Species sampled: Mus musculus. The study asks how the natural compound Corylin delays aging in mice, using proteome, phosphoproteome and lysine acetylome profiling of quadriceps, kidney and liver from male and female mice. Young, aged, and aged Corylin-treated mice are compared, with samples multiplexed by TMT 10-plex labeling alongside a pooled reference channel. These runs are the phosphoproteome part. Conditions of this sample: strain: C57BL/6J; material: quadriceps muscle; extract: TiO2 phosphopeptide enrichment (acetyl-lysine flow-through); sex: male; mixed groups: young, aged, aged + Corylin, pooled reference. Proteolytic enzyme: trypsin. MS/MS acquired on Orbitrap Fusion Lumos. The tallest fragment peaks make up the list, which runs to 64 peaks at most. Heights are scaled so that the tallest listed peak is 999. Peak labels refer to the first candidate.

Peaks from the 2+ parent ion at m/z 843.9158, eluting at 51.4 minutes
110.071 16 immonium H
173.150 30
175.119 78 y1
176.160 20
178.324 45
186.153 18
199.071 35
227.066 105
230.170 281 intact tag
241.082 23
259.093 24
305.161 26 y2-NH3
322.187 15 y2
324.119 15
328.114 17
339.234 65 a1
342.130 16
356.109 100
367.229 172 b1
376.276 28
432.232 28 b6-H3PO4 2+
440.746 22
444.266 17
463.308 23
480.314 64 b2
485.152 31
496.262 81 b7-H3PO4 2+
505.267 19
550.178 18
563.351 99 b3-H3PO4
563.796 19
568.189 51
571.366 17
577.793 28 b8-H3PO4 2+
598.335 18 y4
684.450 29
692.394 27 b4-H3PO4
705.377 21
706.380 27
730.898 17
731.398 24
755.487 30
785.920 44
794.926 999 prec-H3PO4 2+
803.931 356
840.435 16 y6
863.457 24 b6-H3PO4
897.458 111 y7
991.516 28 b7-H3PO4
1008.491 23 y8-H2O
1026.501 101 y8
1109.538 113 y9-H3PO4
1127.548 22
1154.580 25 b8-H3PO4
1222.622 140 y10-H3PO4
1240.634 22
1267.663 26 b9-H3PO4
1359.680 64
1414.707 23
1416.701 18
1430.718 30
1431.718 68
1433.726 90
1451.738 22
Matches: {"(tmt)-HLT(ph)EGNQYLFR": "99%"}
PTMs: a TMT 6/10/11-plex tag on the N-terminus and phosphorylation on T3 | Monoisotopic mass: 1685.8130 Da | Precursor error: +2.4 ppm | Bond coverage: 8 of 10 | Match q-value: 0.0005 | Source protein: Titin (Ttn, A2ASS6) | Protein positions: 19161-19171 | Order not shown by the fragments: N6-Q7, Y8-L9